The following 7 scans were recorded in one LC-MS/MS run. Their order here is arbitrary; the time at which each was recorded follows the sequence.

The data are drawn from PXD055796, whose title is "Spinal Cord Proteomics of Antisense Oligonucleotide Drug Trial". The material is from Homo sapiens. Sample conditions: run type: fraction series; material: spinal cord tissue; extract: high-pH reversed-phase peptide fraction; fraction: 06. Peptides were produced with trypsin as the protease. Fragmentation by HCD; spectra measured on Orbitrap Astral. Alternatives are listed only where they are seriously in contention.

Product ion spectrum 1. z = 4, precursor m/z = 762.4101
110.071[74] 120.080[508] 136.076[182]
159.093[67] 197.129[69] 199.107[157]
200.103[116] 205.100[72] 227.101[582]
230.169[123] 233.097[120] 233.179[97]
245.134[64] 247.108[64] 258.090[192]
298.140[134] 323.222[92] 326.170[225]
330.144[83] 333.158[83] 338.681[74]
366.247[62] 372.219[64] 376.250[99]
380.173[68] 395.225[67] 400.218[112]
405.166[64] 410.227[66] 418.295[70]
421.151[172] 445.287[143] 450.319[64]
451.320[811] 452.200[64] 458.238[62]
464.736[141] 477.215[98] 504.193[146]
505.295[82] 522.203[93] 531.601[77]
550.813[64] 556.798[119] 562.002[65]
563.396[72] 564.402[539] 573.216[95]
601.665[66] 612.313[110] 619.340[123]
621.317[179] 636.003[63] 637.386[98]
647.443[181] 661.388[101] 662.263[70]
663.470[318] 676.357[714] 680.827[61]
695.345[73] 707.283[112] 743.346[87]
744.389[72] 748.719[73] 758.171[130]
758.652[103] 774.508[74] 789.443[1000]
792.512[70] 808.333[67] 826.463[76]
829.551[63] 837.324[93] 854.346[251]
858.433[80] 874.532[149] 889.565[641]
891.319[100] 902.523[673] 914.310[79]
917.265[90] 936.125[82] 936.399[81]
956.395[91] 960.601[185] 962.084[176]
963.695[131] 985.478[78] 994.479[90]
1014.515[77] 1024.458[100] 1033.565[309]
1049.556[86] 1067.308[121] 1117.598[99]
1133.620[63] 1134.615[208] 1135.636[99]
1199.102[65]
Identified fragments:
| m/z | ion |
|---|---|
| 451.320 | y1 +K[TMTpro] |
| 564.402 | y2 +L |
| 663.470 | y3 +V |
| 792.512 | y4 +E |
| 889.565 | y5 +P |
| 445.287 | y5^2 |
| 960.601 | y6 +A |
| 376.250 | b1 +[TMTpro]-A |
| 505.295 | b2 +E |
| 619.340 | b3 +N |
| 676.357 | b4 +G |
| 789.443 | b5 +L |
| 902.523 | b6 +L |
| 1033.565 | b7 +M |
| 1134.615 | b8 +T |
| 774.508 | y4-18 |
| 874.532 | a6 |
| 199.107 | internal TP |
| 205.100 | internal MT-28 |
| 227.101 | internal PE |
| 233.097 | internal MT |
| 258.090 | internal PC[Carbamidomethyl] |
| 298.140 | internal APE |
| 326.170 | internal PEV |
| 421.151 | internal PC[Carbamidomethyl]Y |
| 522.203 | internal TPC[Carbamidomethyl]Y |
| 707.283 | internal PC[Carbamidomethyl]YTAN |
| 120.080 | imm(F) |
| 136.076 | imm(Y) |
Peptide: [TMTpro]-AENGLLMTPC[Carbamidomethyl]YTANFVAPEVLK[TMTpro]
Conf.: near certain
RT: 14.4 min

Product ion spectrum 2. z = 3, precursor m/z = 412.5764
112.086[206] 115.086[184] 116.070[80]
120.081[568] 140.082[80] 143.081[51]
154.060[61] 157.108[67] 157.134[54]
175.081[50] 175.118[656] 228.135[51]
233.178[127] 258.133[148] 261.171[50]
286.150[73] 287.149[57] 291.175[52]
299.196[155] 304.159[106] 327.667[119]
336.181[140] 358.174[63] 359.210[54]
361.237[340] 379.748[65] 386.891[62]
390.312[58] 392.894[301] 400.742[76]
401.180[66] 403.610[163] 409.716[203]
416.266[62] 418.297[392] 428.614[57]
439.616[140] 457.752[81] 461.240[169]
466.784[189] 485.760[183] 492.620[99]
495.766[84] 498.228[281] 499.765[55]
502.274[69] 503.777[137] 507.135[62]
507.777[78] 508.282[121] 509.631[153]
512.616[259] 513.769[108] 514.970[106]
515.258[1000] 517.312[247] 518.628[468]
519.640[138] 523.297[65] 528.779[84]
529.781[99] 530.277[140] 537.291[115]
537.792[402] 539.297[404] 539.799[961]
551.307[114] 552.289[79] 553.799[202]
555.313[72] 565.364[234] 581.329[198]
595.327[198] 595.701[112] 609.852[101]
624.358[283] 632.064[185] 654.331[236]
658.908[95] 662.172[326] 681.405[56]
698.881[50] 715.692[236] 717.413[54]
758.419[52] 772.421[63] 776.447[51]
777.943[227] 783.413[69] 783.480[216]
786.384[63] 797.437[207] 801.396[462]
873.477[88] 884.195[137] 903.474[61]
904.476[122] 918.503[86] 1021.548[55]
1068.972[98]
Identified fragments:
| m/z | ion |
|---|---|
| 175.118 | y1 +R |
| 304.159 | y2 +E |
| 515.258 | y4 +PN |
| 258.133 | y4^2 |
| 336.181 | y5^2 +R |
| 409.716 | y6^2 +F |
| 418.297 | b1 +[TMTpro]-L |
| 565.364 | b2 +F |
| 361.237 | b3^2 +R |
| 466.784 | b5^2 +PN |
| 157.108 | y1-18 |
| 286.150 | y2-18 |
| 401.180 | y3-17 |
| 498.228 | y4-17 |
| 654.331 | y5-17 |
| 327.667 | y5-17^2 |
| 801.396 | y6-17 |
| 112.086 | imm(R-17) |
| 120.081 | imm(F) |
Peptide: [TMTpro]-LFRPNER
Conf.: very likely
RT: 2.0 min

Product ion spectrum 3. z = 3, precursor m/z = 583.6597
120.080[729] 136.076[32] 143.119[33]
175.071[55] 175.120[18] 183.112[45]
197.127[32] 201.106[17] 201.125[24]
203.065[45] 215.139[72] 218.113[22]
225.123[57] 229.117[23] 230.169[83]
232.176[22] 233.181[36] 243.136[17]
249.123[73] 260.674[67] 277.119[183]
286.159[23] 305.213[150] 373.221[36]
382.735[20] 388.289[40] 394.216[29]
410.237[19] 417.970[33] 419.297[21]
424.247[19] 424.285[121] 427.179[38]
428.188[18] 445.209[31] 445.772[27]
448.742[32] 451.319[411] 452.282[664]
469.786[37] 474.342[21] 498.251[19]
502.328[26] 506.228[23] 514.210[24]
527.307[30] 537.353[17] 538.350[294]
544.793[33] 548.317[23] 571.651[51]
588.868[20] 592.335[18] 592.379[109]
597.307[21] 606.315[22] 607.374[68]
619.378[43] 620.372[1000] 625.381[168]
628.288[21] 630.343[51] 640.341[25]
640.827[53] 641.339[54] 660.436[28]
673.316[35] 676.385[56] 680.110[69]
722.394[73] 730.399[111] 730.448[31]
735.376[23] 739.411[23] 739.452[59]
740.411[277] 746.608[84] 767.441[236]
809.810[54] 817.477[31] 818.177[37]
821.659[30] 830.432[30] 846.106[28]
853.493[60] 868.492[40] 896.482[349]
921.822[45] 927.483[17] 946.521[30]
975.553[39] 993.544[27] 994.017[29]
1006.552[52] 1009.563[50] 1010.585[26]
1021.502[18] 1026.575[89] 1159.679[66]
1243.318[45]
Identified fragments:
| m/z | ion |
|---|---|
| 451.319 | y1 +K[TMTpro] |
| 538.350 | y2 +S |
| 625.381 | y3 +S |
| 740.411 | y4 +D |
| 853.493 | y5 +L |
| 452.282 | b1 +[TMTpro]-F |
| 620.372 | b3 +PA |
| 767.441 | b4 +F |
| 896.482 | b5 +E |
| 1009.563 | b6 +L |
| 260.674 | y2-18^2 |
| 607.374 | y3-18 |
| 722.394 | y4-18 |
| 640.341 | y9-18^2 |
| 424.285 | a1 |
| 592.379 | a3 |
| 868.492 | a5 |
| 175.071 | internal SS |
| 201.125 | internal LD-28 |
| 203.065 | internal DS |
| 215.139 | internal EL-28 |
| 225.123 | internal EL-18 |
| 229.117 | internal LD |
| 243.136 | internal EL |
| 249.123 | internal FE-28 |
| 277.119 | internal FE |
| 445.209 | internal PAFE |
| 673.316 | internal PAFELD |
| 120.080 | imm(F) |
| 305.213 | intact tag |
Peptide: [TMTpro]-FPAFELDSSK[TMTpro]
Conf.: near certain
RT: 10.6 min

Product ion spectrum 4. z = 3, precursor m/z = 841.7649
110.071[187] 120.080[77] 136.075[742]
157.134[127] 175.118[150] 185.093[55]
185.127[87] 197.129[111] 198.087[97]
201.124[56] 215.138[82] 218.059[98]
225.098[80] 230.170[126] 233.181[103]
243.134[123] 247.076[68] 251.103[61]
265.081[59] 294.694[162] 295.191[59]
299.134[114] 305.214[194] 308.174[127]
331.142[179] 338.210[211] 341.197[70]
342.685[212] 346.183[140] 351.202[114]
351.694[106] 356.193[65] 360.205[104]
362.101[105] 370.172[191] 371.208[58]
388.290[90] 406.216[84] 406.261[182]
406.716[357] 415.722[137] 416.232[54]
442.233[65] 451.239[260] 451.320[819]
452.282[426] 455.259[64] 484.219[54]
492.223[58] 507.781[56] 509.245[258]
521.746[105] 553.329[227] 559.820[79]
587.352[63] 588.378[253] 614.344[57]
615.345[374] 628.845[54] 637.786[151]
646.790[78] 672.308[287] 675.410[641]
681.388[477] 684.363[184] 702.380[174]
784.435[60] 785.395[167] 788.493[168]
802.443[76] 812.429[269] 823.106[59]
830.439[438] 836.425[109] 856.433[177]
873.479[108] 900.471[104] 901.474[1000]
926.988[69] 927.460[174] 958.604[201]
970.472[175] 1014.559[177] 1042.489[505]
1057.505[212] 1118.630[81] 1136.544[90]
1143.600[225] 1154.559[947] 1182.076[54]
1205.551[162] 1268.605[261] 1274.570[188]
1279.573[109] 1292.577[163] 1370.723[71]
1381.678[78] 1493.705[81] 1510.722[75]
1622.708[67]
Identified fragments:
| m/z | ion |
|---|---|
| 451.320 | y1 +K[TMTpro] |
| 588.378 | y2 +H |
| 294.694 | y2^2 |
| 675.410 | y3 +S |
| 338.210 | y3^2 |
| 788.493 | y4 +I |
| 958.604 | y6 +GL |
| 1118.630 | y7 +C[Carbamidomethyl] |
| 559.820 | y7^2 |
| 856.433 | y12^2 |
| 406.261 | b1 +[TMTpro]-T |
| 553.329 | b2 +F |
| 681.388 | b3 +Q |
| 812.429 | b4 +M |
| 927.460 | b5 +D |
| 1042.489 | b6 +D |
| 1205.551 | b7 +Y |
| 1292.577 | b8 +S |
| 1622.708 | b11 +LC[Carbamidomethyl]G |
| 1274.570 | b8-18 |
| 784.435 | a4 |
| 331.142 | internal LC[Carbamidomethyl]G |
| 362.101 | internal MDD |
| 110.071 | imm(H) |
| 120.080 | imm(F) |
| 136.075 | imm(Y) |
| 305.214 | intact tag |
Peptide: [TMTpro]-TFQMDDYSLC[Carbamidomethyl]GLISHK[TMTpro]
Conf.: near certain
RT: 11.6 min

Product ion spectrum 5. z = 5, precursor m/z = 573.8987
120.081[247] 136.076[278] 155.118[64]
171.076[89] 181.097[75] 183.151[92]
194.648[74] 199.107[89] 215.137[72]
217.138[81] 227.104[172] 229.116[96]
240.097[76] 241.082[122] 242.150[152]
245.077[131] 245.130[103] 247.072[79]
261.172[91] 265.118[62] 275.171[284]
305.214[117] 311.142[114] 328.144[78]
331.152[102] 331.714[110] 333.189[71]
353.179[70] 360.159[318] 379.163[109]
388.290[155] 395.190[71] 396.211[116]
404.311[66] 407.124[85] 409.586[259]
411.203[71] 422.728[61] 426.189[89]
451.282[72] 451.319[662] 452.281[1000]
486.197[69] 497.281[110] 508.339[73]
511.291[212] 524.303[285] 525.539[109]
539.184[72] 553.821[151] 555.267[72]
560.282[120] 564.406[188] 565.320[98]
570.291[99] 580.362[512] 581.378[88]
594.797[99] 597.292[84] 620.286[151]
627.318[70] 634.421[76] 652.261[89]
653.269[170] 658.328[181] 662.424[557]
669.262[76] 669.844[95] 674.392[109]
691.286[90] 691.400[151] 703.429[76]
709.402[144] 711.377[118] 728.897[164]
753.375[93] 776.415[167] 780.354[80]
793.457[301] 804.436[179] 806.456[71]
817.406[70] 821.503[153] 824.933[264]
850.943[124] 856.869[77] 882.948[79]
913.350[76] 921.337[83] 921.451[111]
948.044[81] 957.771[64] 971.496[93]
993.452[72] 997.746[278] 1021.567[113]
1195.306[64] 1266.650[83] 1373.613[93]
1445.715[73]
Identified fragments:
| m/z | ion |
|---|---|
| 451.319 | y1 +K[TMTpro] |
| 580.362 | y2 +E |
| 821.503 | y4 +LQ |
| 524.303 | y6^2 +PE |
| 711.377 | y9^2 +LC[Carbamidomethyl]T |
| 452.281 | b1 +[TMTpro]-F |
| 662.424 | b3 +PL |
| 793.457 | b4 +M |
| 1021.567 | b6 +LD |
| 634.421 | a3 |
| 570.291 | p-18^5 |
| 360.159 | internal MLD |
| 120.081 | imm(F) |
| 136.076 | imm(Y) |
| 305.214 | intact tag |
Peptide: [TMTpro]-FPLMLDMYELC[Carbamidomethyl]TPELQEK[TMTpro]
Conf.: near certain
RT: 15.9 min

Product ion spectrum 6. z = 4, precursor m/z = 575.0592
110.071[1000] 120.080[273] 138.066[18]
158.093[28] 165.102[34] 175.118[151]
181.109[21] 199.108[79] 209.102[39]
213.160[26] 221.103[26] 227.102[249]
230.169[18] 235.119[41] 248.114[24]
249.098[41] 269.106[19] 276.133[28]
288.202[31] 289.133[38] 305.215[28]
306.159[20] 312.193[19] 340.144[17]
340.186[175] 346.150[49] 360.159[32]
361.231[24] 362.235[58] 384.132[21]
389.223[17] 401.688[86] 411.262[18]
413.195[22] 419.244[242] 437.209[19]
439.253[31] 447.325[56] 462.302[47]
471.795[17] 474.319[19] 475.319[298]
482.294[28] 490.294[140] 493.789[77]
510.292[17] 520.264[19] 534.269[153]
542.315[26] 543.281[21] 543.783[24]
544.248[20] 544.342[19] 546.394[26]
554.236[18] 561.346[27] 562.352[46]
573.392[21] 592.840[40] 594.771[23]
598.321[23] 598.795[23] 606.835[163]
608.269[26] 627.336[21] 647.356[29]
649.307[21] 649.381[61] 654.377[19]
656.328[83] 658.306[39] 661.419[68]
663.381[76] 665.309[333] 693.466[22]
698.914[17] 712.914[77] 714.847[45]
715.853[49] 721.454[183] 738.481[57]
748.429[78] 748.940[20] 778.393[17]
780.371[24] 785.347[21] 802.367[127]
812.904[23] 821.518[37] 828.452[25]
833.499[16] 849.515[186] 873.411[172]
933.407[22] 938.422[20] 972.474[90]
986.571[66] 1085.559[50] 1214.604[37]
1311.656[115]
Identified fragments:
| m/z | ion |
|---|---|
| 175.118 | y1 +R |
| 306.159 | y2 +M |
| 419.244 | y3 +L |
| 534.269 | y4 +D |
| 665.309 | y5 +M |
| 802.367 | y6 +H |
| 401.688 | y6^2 |
| 873.411 | y7 +A |
| 437.209 | y7^2 |
| 972.474 | y8 +V |
| 1085.559 | y9 +I |
| 543.281 | y9^2 |
| 1214.604 | y10 +E |
| 1311.656 | y11 +P |
| 656.328 | y11^2 |
| 362.235 | b1 +[TMTpro]-G |
| 475.319 | b2 +I |
| 721.454 | b4 +VF |
| 849.515 | b5 +Q |
| 986.571 | b6 +H |
| 493.789 | b6^2 |
| 542.315 | b7^2 +P |
| 606.835 | b8^2 +E |
| 663.381 | b9^2 +I |
| 712.914 | b10^2 +V |
| 748.429 | b11^2 +A |
| 158.093 | y1-17 |
| 289.133 | y2-17 |
| 785.347 | y6-17 |
| 598.795 | y10-18^2 |
| 715.853 | y12-18^2 |
| 780.371 | y13-17^2 |
| 598.321 | b8-17^2 |
| 654.377 | b9-18^2 |
| 447.325 | a2 |
| 546.394 | a3 |
| 821.518 | a5 |
| 181.109 | internal AH-28 |
| 199.108 | internal PE-28 |
| 209.102 | internal AH |
| 213.160 | internal IV |
| 227.102 | internal PE |
| 235.119 | internal HP |
| 269.106 | internal HM |
| 276.133 | internal FQ |
| 340.144 | internal AHM |
| 340.186 | internal PEI |
| 360.159 | internal MDL |
| 384.132 | internal HMD |
| 413.195 | internal FQH |
| 439.253 | internal PEIV |
| 510.292 | internal PEIVA |
| 110.071 | imm(H) |
| 120.080 | imm(F) |
| 305.215 | intact tag |
| 543.783 | y9^2 isotope |
Peptide: [TMTpro]-GIVFQHPEIVAHMDLMR
Conf.: near certain
RT: 9.6 min

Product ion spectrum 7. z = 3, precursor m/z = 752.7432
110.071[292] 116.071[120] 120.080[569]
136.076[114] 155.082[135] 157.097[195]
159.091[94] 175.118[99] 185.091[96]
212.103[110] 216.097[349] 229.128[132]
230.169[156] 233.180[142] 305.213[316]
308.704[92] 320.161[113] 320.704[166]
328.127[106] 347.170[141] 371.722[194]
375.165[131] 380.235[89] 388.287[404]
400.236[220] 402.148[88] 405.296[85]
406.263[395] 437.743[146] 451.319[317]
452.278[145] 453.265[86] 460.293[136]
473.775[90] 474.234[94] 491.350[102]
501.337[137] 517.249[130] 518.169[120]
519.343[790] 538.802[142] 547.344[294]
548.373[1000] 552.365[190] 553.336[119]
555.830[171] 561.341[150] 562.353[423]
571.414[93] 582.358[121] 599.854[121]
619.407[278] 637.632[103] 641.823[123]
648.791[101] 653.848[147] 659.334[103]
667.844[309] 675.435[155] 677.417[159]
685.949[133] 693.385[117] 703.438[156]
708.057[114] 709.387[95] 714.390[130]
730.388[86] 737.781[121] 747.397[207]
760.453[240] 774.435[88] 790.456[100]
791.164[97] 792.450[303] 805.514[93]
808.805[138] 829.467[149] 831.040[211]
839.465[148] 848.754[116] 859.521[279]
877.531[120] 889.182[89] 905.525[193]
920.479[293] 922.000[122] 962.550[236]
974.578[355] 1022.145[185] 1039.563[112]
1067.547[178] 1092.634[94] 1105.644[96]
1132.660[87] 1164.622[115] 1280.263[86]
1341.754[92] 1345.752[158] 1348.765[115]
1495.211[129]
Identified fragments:
| m/z | ion |
|---|---|
| 116.071 | y1 +P |
| 548.373 | y2 +K[TMTpro] |
| 677.417 | y3 +E |
| 877.531 | y5 +SI |
| 974.578 | y6 +P |
| 406.263 | b1 +[TMTpro]-T |
| 519.343 | b2 +L |
| 703.438 | b4 +PS |
| 760.453 | b5 +G |
| 920.479 | b6 +C[Carbamidomethyl] |
| 1067.547 | b7 +F |
| 859.521 | y5-18 |
| 501.337 | b2-18 |
| 491.350 | a2 |
| 675.435 | a4 |
| 1039.563 | a7 |
| 120.080 | imm(F) |
| 305.213 | intact tag |
Peptide: [TMTpro]-TLPSGC[Carbamidomethyl]FNTPSIEK[TMTpro]P
Conf.: near certain
RT: 9.3 min